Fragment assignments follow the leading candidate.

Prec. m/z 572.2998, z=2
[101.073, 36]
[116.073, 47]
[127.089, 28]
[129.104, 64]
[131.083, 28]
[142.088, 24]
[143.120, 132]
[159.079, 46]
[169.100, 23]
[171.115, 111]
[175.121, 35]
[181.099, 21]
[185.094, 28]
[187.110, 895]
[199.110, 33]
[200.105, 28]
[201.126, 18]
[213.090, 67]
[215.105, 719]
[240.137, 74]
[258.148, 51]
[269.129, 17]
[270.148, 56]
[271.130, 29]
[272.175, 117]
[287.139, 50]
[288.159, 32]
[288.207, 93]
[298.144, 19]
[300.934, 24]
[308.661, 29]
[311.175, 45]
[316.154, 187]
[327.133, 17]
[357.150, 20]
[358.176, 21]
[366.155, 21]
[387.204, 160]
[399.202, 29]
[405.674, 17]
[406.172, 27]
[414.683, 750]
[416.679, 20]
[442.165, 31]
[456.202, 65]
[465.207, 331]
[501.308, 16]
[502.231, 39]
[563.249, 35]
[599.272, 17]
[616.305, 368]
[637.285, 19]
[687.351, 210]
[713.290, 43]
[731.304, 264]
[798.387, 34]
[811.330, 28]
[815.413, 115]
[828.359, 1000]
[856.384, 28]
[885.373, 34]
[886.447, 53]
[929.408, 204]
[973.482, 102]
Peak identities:
175.121	y1 +R
616.305	y5
308.661	y5²⁺
687.351	y6 +A
815.413	y7 +Q
886.447	y8 +A
973.482	y9 +S
171.115	b2 +GI
258.148	b3 +S
502.231	y4-NH3
798.387	y7-NH3
399.202	y7-H2O²⁺
240.137	b3-H2O
311.175	b4-H2O
143.120	a2
101.073	Q immonium
Putative peptide: GISAQAPENTR (99%)
Modifications: none
Elemental formula: C46H78N16O18
Theoretical neutral mass: 1142.5680 Da
Precursor neutral mass: 1142.585 Da
Apparently also in the isolation window: DVTPDNDDRP/2 at m/z 572.26, with y1 116.073, b2 215.105, y2 272.175, b3 316.154, y3 387.204, y6 731.304, y7 828.359, y8 929.408

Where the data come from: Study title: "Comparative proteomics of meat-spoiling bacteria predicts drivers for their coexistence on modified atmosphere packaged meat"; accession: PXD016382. The sample: material: bacterial cells; medium: meat simulation medium; time: exponential growth phase. Enzymatic digestion was performed using trypsin. Fragment spectra were generated by HCD and measured on Q Exactive HF-X.